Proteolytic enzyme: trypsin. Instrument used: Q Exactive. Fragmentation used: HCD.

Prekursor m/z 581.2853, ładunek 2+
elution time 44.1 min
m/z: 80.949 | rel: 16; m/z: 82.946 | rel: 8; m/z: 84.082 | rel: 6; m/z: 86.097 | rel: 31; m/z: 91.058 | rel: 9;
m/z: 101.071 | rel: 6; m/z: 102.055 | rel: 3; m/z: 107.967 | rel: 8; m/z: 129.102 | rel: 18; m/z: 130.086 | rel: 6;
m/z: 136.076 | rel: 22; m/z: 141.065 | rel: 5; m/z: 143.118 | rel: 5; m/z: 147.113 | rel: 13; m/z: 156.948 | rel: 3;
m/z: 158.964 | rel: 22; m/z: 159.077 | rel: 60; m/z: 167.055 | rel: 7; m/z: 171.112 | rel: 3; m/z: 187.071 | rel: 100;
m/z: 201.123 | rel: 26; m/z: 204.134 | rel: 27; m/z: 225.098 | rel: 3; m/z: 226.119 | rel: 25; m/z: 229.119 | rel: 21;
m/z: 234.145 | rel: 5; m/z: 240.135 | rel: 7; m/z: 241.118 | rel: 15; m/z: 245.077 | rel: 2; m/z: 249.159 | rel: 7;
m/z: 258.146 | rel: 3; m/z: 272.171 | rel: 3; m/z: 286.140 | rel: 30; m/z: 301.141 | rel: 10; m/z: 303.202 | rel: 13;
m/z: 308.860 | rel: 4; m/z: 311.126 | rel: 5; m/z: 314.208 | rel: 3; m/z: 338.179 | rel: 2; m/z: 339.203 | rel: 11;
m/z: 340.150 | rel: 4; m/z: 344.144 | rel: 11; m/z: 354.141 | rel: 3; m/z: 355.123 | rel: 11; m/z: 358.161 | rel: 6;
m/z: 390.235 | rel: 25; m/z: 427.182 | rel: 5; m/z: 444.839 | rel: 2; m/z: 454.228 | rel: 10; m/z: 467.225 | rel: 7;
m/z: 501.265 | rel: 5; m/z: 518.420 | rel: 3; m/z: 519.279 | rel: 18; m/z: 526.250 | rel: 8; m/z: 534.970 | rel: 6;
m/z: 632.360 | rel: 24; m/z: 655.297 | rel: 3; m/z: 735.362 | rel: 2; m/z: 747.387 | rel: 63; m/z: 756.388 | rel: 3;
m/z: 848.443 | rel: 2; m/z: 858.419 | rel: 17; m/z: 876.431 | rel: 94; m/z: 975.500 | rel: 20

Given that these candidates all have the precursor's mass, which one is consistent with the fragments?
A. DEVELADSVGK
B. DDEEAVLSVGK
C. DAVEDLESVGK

The answer is C, DAVEDLESVGK. Tally of matched b and y ions: 6 for A, 4 for B and 11 for C.

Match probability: 0.99
Matched peaks:
m/z 147.113: y1
m/z 204.134: y2
m/z 303.202: y3
m/z 390.235: y4
m/z 519.279: y5
m/z 632.360: y6
m/z 747.387: y7
m/z 876.431: y8
m/z 975.500: y9
m/z 187.071: b2
m/z 286.140: b3
m/z 129.102: y1-H2O
m/z 130.086: y1-NH3
m/z 501.265: y5-H2O
m/z 858.419: y8-H2O
m/z 159.077: a2
m/z 258.146: a3
m/z 143.118: int. AV-CO
m/z 171.112: int. AV
m/z 201.123: int. VE-CO
m/z 229.119: int. VE
m/z 245.077: int. ED
m/z 340.150: int. EDL-H2O
m/z 344.144: int. VED
m/z 358.161: int. EDL
m/z 84.082: imm. K-NH3
m/z 86.097: imm. L/I
m/z 102.055: imm. E